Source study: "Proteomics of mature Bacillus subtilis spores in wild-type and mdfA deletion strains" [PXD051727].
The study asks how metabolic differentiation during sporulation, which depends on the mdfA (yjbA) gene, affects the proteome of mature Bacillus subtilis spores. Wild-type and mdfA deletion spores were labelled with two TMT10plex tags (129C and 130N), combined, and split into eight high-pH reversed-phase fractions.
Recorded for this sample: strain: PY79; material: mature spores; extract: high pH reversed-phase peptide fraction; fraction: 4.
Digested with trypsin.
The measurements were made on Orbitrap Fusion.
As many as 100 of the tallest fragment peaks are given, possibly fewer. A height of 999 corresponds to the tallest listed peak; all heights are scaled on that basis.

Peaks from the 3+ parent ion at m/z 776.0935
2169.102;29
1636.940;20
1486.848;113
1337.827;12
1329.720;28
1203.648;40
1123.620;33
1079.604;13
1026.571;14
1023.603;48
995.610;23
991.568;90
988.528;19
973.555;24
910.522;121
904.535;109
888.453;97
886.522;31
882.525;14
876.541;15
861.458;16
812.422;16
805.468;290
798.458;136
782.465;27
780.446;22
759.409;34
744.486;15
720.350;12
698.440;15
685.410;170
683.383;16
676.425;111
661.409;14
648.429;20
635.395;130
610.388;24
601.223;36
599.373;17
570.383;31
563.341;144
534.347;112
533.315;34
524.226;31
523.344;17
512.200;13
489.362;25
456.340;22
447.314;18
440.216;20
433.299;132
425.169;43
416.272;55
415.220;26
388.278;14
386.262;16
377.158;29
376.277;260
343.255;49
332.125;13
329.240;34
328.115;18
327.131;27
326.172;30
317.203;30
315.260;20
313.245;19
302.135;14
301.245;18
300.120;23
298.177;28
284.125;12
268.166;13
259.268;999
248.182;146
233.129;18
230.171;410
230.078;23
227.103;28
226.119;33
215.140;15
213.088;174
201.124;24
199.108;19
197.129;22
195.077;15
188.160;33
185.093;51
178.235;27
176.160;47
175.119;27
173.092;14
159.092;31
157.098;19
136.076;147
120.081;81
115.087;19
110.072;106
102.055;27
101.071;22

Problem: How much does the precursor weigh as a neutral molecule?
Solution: 2325.259 Da, calculated as (m/z − 1.00728) × 3.

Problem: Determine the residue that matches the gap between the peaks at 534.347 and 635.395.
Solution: A gap of 101.048 fits threonine (T), residue mass 101.048.

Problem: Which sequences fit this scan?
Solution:
* (tmt)-SVFIEVSPDPDIYTTGK(tmt) (99%)

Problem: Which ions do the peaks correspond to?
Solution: cleaved tag at 230.17; b(5) at 805.47; y(1) at 376.28; imm(Y) at 136.08; b(3) at 563.34; y(5) at 798.46; y(2) at 433.30; y(4) at 635.40; y(3) at 534.35; b(4) at 676.43; b(6) at 904.54; b(7) at 991.57; imm(F) at 120.08; b(2) at 416.27; internal-PDPD at 425.17; b(9) at 1203.65; y(8) at 1123.62; b(6)-H2O at 886.52; internal-PDI at 326.17; b(1) at 317.20; imm(E) at 102.06; b(7)-H2O at 973.56; internal-SPD at 300.12; y(5)-H2O at 780.45; a(4) at 648.43; internal-DPD at 328.12; a(6) at 876.54; a(2) at 388.28; y(7) at 1026.57

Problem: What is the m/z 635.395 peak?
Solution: At m/z 635.395 the ion is y(4), which denotes the last 4 residues (TTGK), charge 1+.

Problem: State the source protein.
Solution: Uncharacterized ABC transporter substrate-binding lipoprotein YvrC (yvrC, O34805), residues 198 to 214.

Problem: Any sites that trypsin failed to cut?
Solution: None.

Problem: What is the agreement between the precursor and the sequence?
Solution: Referenced to the computed m/z of 776.0909, the error is +3.3 ppm.